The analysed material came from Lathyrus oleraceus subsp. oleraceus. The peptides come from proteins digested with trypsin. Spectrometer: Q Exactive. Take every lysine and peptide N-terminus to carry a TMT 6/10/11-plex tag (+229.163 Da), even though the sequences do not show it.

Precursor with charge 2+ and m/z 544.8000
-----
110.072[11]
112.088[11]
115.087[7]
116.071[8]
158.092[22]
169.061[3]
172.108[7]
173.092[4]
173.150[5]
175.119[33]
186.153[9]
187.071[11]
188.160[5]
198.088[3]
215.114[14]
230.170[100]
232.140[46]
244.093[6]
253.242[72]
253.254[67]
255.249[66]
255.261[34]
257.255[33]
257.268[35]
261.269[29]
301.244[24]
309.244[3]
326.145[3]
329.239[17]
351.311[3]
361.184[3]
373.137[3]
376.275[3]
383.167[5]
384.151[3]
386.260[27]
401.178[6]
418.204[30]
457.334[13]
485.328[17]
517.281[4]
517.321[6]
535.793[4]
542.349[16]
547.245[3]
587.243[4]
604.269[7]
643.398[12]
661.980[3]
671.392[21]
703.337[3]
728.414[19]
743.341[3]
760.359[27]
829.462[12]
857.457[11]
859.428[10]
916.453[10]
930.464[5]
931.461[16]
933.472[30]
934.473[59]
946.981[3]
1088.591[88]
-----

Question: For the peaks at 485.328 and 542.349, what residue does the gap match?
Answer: Measured gap 57.021 versus residue mass 57.021: a match to glycine (G).

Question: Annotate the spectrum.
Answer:
R-17 immonium: 112.088
y1-17: 158.092
y1: 175.119
y2-17: 215.114
whole tag: 230.170
y2: 232.140
internal GEG: 244.093
a1: 301.244
b1: 329.239
y3: 361.184
internal GEGE: 373.137
b2: 386.260
y4-17: 401.178
y4: 418.204
a3: 457.334
b3: 485.328
precursor-18^2: 535.793
b4: 542.349
y5: 547.245
y6-17: 587.243
y6: 604.269
a5: 643.398
b5: 671.392
y7: 703.337
b6: 728.414
y8: 760.359
a7: 829.462
b7: 857.457
precursor: 1088.591

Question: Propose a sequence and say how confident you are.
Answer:
1. VGVGEGEGR: very strong

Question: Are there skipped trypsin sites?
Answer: Zero missed sites.

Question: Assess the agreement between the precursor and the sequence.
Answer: We calculate m/z 544.7985, so the error is +2.7 ppm.

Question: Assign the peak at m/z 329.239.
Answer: Peak m/z 329.239 -> b1: the first residue (V), charge 1+.

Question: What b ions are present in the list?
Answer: b1, b2, b3, b4, b5, b6 and b7.